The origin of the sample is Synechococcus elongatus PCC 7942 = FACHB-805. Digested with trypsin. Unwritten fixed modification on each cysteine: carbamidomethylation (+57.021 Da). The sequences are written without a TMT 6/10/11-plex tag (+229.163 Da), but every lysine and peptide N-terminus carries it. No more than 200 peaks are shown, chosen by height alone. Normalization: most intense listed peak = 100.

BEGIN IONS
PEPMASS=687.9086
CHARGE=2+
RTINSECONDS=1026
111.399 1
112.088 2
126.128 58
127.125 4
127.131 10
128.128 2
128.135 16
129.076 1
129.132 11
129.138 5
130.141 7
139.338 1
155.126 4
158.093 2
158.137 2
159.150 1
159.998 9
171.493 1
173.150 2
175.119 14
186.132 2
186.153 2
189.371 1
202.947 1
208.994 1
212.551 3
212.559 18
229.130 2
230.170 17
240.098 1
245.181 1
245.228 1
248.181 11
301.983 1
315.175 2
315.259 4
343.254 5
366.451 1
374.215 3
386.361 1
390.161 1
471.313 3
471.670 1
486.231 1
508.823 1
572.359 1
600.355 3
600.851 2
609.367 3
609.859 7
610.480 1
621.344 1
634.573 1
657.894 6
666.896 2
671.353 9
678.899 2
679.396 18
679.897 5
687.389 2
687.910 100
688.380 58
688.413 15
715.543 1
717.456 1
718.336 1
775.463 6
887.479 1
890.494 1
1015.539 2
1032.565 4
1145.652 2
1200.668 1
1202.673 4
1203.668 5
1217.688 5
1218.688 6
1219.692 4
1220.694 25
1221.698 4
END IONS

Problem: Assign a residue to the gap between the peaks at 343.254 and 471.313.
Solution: Observed 128.059, residue mass 128.059, matched to glutamine (Q).

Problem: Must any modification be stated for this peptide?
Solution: No modification to report.

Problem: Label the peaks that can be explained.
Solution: imm. R-17 = 112.088, reporter ion = 126.128, reporter ion = 127.125, reporter ion = 127.131, reporter ion = 128.128, reporter ion = 128.135, reporter ion = 129.132, reporter ion = 129.138, reporter ion = 130.141, y1-17 = 158.093, y1 = 175.119, intact tag = 230.170, a1 = 315.259, b1 = 343.254, b2 = 471.313, a3 = 572.359, b3 = 600.355, precursor-18^2 = 678.899, precursor-17^2 = 679.396, precursor-17^2+i = 679.897, precursor^2 = 687.910, precursor^2+i = 688.413, y5 = 775.463, y6-17 = 887.479, y7-17 = 1015.539, y7 = 1032.565

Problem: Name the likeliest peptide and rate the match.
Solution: {"IQEGGKER": "highly likely"}

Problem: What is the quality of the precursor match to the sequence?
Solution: theoretical_mz=687.9089; error=-0.4 ppm.

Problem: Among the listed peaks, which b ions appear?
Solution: b1, b2 and b3.

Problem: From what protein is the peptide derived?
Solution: Large ribosomal subunit protein bL19 (rplS, Q31K48), residues 34 to 41.

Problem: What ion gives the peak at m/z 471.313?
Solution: mz=471.313; ion=b2; description=the first 2 residues (IQ), charge 1+